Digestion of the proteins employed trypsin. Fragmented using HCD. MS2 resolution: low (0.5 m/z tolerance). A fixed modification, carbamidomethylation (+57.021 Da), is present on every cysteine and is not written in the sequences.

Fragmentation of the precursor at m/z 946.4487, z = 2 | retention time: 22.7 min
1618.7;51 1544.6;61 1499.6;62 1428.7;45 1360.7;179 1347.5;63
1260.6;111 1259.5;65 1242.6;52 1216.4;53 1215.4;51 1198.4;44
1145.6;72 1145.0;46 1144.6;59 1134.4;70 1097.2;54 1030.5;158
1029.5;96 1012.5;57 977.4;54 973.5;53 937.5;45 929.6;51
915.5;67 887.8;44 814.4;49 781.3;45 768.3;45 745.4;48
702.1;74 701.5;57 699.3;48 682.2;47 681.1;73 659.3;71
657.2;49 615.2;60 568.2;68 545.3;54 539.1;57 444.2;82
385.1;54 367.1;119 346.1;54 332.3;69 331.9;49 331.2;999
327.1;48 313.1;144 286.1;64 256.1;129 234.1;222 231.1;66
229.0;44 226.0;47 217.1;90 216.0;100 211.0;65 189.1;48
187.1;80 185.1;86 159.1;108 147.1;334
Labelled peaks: 147.1: y1, 159.1: a2, 187.1: b2, 216.0: y2-H2O, 234.1: y2, 256.1: b3-H2O, 313.1: y3-H2O, 331.2: y3, 385.1: b4-H2O, 444.2: y4, 545.3: y5, 615.2: b6-H2O, 659.3: y6, 745.4: y13^2, 915.5: y8, 937.5: p-H2O^2, 977.4: b9, 1012.5: y9-NH3, 1029.5: y9, 1144.6: y10, 1216.4: b11-NH3, 1242.6: y11-NH3, 1259.5: y11, 1347.5: b12, 1360.7: y12, 1544.6: b14-NH3, 1618.7: y14
Top hit: VSSEETDDNKQNTLPSK (confident, 99%)
Molecular formula: C76H126N22O34; Matched intensity: 59%; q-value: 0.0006; Neutral mass: 1890.883 Da; Cleavage: one end was not made by the enzyme